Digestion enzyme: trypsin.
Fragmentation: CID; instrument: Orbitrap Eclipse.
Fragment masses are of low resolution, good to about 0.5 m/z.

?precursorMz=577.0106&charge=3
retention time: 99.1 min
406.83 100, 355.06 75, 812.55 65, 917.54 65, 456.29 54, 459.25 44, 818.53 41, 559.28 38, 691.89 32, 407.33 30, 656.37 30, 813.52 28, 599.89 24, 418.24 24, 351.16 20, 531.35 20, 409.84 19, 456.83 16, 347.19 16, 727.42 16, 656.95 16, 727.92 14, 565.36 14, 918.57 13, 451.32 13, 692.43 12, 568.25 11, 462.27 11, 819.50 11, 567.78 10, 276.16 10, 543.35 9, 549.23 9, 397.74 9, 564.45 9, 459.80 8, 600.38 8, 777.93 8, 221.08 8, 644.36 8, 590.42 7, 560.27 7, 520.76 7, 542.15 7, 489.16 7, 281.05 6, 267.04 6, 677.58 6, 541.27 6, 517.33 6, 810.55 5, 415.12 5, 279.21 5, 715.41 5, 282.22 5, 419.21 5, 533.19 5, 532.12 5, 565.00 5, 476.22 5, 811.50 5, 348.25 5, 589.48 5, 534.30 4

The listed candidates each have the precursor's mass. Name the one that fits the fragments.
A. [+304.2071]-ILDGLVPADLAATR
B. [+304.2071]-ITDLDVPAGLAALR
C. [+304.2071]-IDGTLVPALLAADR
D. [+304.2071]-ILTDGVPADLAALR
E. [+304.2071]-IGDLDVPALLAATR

Answer E: [+304.2071]-IGDLDVPALLAATR. b and y ion matches: 9 for A, 4 for B, 5 for C, 6 for D and 13 for E.

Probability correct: 0.99
Assignments:
y2 276.16
y3 347.19
y4 418.24
y5 531.35
y6 644.36
y7 715.41
y8 812.55
y8^2+ 406.83
y9^2+ 456.29
b3 590.42
b5 818.53
b5^2+ 409.84
b6 917.54
b6^2+ 459.25
b8^2+ 543.35
b9^2+ 599.89
b11^2+ 691.89
b12^2+ 727.42
b13^2+ 777.93
y8-18^2+ 397.74
y13^2+ or b10^2+ 656.37
y4 M+1 419.21
y8 M+1 813.52
b5 M+1 819.50
b6 M+1 918.57